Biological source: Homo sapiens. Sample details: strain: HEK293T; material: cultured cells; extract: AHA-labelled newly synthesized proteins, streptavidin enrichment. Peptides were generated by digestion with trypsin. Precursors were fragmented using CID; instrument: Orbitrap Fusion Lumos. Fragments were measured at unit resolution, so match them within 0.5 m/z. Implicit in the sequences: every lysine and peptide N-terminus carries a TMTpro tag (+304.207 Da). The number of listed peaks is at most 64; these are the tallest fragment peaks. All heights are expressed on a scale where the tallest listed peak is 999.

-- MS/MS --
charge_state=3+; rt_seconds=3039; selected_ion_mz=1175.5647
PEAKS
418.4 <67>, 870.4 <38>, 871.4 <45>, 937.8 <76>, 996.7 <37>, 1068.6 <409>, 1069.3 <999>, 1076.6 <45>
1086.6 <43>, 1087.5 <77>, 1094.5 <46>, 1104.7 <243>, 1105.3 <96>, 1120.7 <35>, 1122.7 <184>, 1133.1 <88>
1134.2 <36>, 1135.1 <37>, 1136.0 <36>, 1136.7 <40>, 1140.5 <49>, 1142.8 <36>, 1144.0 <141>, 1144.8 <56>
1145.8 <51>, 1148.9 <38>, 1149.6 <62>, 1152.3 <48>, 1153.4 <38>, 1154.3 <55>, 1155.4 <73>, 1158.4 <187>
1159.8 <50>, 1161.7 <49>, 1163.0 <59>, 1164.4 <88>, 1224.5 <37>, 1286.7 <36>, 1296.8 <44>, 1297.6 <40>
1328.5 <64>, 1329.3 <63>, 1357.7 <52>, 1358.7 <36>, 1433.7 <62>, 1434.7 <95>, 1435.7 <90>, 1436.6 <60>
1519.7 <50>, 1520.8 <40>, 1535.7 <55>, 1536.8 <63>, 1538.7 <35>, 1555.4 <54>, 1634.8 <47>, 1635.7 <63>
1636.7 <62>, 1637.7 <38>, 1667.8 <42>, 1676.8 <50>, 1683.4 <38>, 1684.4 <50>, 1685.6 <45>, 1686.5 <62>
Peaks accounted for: 870.4 (y8), 1086.6 (y10 +TD), 1433.7 (y13 +PLH), 418.4 (b1 +L), 1519.7 (b12), 1634.8 (b13 +D), 1068.6 (y10-18), 1069.3 (y10-17), 1520.8 (b12 isotope)
Peptide candidates:
1. LASTGTSEYAAYDQNITPLHTDFSGSSTER picked at isotope +1 (30%)
Neutral mass: 3523.672 Da (M+1 peak)